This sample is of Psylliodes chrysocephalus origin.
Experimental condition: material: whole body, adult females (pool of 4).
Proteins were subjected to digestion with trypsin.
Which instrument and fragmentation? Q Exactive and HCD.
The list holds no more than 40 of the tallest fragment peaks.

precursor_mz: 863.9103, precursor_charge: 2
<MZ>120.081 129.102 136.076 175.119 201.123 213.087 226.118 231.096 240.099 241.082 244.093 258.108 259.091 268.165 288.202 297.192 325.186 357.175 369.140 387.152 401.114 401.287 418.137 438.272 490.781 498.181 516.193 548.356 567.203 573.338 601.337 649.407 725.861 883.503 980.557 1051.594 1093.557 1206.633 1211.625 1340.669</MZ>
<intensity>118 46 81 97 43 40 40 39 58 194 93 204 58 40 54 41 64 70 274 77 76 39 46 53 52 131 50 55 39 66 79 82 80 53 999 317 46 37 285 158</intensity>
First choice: EEQEC[+57.0215]APSFTFLLR [very high]
Mods: carbamidomethylation on C5
Chemical formula: C76H115N19O25S
Calculated monoisotopic mass: 1725.8032 Da
Error: +1.6 ppm
Matched intensity: 79%
Bonds covered: 11 of 13
Order taken from the database: S8-F9
Peak assignments: 175.12 y1+, 288.20 y2+, 401.29 y3+, 548.36 y4+, 649.41 y5+, 883.50 y7+, 980.56 y8+, 490.78 y8++, 1051.59 y9+, 1211.63 y10+, 1340.67 y11+, 259.09 b2+, 387.15 b3+, 516.19 b4+, 725.86 y12-H2O++, 241.08 b2-H2O+, 369.14 b3-H2O+, 498.18 b4-H2O+, 231.10 a2+, 240.10 internal-EQ-H2O, 258.11 internal-EQ, 418.14 internal-QEC[+57.0215], 120.08 imm F